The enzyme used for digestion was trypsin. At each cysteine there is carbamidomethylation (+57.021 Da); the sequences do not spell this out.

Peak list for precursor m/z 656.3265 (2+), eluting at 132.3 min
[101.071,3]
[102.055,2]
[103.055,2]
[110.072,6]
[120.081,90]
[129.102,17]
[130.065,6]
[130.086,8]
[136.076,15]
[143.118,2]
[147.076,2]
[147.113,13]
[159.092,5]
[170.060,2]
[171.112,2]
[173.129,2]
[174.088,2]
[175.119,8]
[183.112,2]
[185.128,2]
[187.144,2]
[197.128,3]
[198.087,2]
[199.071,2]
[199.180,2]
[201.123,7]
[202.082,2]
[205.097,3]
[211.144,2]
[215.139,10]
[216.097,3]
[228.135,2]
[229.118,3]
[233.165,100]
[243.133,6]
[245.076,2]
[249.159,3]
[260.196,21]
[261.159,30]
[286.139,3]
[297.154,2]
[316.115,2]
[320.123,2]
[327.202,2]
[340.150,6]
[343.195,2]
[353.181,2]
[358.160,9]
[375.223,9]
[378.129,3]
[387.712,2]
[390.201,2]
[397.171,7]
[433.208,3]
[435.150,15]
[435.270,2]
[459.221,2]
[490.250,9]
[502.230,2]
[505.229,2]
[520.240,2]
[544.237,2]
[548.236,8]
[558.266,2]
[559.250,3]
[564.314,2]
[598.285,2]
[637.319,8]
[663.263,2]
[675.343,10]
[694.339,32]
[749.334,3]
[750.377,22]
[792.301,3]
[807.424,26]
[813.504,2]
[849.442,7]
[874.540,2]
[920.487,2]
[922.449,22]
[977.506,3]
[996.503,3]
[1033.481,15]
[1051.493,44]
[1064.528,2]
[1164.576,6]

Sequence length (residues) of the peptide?
It contains 11 residues.

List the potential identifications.
#1 FLEDLGFDDIK (confidence 99%)

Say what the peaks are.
{"102.055": "imm. E", "120.081": "imm. F", "129.102": "y1-H2O", "130.086": "y1-NH3", "143.118": "int. LG-CO", "147.113": "y1", "171.112": "int. LG", "201.123": "int. DL-CO", "205.097": "int. GF", "215.139": "int. LE-CO", "229.118": "int. DL", "233.165": "a2", "243.133": "int. LE", "245.076": "int. ED", "260.196": "y2", "261.159": "b2", "286.139": "int. DLG", "320.123": "int. GFD", "340.150": "int. LED-H2O", "358.160": "int. LED", "375.223": "y3", "378.129": "int. FDD", "390.201": "b3", "433.208": "int. DLGF", "435.150": "int. GFDD", "490.250": "y4", "505.229": "b4", "637.319": "y5", "694.339": "y6", "807.424": "y7", "922.449": "y8", "1033.481": "y9-H2O", "1051.493": "y9", "1164.576": "y10"}

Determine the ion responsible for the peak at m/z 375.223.
Ion: y3. m/z: 375.223. Corresponds to the last 3 residues (DIK), charge 1+.

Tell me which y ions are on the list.
y1, y2, y3, y4, y5, y6, y7, y8, y9 and y10.